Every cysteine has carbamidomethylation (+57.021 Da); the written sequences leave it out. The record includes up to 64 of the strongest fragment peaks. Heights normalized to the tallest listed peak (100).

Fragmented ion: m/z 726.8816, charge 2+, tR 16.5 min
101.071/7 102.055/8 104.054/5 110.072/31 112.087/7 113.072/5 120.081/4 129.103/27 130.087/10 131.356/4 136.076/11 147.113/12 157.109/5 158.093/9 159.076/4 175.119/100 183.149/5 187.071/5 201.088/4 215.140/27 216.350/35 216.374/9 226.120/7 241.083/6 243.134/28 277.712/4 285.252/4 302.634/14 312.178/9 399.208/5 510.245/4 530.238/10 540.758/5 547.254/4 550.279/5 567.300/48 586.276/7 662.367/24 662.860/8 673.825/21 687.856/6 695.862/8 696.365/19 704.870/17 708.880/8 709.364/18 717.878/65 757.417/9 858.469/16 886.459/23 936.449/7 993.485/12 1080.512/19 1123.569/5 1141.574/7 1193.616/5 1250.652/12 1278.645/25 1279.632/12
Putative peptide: ELLSGTREPGTHR (firm)
PTMs: none | Protein: Elongation factor Ts, mitochondrial (EmuJ_000126100, A0A087VZ37) | Species: Echinococcus multilocularis
Annotated peaks:
y(1) 175.119
parent-H2O²⁺ 717.878
y(5) 567.300
imm H 110.072
b(2) 243.134
a(2) 215.140
b(12) 1278.645
y(12)²⁺ 662.367
b(8) 886.459
y(10)-NH3 1080.512
a(8) 858.469
y(9)-NH3 993.485
a(12) 1250.652
y(1)-NH3 158.093
y(2) 312.178
b(7) 757.417
a(1) 102.055
imm R-NH3 112.087
y(5)-NH3 550.279
y(10)-NH3²⁺ 540.758
b(11)-H2O 1123.569
y(1)-H2O 157.109
internal-GT 159.076

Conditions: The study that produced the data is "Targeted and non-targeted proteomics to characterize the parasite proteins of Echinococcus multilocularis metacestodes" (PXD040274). Organism: Echinococcus multilocularis. Conditions of this sample: material: metacestode vesicle tissue; method: nanoLC C18, Q Exactive, data-dependent label-free. Protease for the digest: trypsin. Fragmented using HCD.